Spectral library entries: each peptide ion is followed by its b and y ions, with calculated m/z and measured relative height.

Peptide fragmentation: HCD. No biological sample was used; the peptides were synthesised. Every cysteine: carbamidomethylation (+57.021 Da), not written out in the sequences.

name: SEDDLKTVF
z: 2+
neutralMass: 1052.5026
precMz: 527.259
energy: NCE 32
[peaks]
166.0863 | 100 "y1"
217.0819 | 82 "b2"
265.1547 | 8 "y2"
332.1089 | 13 "b3"
366.2024 | 1 "y3"
447.1358 | 18 "b4"
494.2973 | 23 "y4"
560.2198 | 15 "b5"
607.3813 | 13 "y5"
688.3148 | 6 "b6"
722.4083 | 12 "y6"
789.3625 | 37 "b7"
837.4352 | 33 "y7"
888.4309 | 14 "b8"
966.4778 | 2 "y8"

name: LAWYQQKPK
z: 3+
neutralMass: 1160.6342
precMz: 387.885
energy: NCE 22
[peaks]
147.1128 | 39 "y1"
185.1284 | 24 "b2"
244.1656 | 9 "y2"
396.2242 | 14 "y6++"
459.7452 | 15 "b7++"
489.2638 | 81 "y7++"
524.7823 | 100 "y8++"
628.3777 | 8 "y5"
791.4410 | 19 "y6"

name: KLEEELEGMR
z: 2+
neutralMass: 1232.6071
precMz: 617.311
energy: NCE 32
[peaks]
175.1190 | 12 "y1"
242.1863 | 10 "b2"
363.1809 | 18 "y3"
371.2289 | 5 "b3"
492.2235 | 8 "y4"
500.2715 | 2 "b4"
605.3076 | 16 "y5"
734.3502 | 21 "y6"
742.3981 | 2 "b6"
863.3928 | 38 "y7"
871.4407 | 2 "b7"
992.4354 | 100 "y8"
1059.5027 | 2 "b9"
1105.5194 | 67 "y9"